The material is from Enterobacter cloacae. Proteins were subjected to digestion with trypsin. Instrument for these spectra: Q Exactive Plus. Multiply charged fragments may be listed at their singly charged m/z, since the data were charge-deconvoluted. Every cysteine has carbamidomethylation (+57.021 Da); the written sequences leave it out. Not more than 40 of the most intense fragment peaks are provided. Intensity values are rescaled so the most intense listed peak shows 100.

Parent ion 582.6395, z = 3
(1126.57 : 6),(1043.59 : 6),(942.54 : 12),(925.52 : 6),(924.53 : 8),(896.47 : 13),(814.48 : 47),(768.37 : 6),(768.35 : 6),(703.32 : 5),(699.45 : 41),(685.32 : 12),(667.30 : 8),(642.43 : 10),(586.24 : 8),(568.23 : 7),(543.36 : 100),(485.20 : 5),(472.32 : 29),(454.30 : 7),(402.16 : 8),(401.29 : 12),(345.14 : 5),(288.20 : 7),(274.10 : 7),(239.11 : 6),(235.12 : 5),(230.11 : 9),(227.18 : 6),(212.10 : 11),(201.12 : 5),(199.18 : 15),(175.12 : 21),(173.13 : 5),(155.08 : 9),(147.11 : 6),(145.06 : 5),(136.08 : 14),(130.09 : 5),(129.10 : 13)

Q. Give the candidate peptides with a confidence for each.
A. SGEQTTVTQDGVAALLR
Probability correct: 99%

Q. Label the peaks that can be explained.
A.
145.06 → b2
173.13 → TV-28 internal
175.12 → y1
199.18 → LL-28 internal
201.12 → TV internal
212.10 → QT-18 internal
227.18 → LL internal
230.11 → QT internal
274.10 → b3
288.20 → y2
345.14 → TQD internal
401.29 → y3
402.16 → b4
472.32 → y4
485.20 → b5-18
543.36 → y5
586.24 → b6-18
642.43 → y6
685.32 → b7-18
699.45 → y7
703.32 → b7
814.48 → y8
924.53 → y9-18
925.52 → y9-17
942.54 → y9
1043.59 → y10

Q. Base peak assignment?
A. The peak at m/z 543.36 is the ion y5, which here means the last 5 residues (AALLR), charge 1+.

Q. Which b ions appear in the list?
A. b2, b3, b4 and b7.

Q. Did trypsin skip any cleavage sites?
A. The peptide contains none.

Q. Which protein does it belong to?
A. Histidine--tRNA ligase (hisS, A0A7H8UED9), residues 404 to 420.